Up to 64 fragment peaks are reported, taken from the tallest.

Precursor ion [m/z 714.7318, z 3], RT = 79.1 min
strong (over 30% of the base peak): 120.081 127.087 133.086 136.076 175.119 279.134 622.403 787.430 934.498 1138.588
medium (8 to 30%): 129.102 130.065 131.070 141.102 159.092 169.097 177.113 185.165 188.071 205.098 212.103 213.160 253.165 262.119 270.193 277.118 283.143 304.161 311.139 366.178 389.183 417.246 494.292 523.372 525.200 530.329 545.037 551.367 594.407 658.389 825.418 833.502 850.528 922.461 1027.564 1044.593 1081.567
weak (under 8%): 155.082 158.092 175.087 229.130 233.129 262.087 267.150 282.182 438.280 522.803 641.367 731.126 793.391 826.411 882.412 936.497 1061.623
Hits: unknown
Precursor neutral mass: 2141.174 Da

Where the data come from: Protein cleavage by trypsin.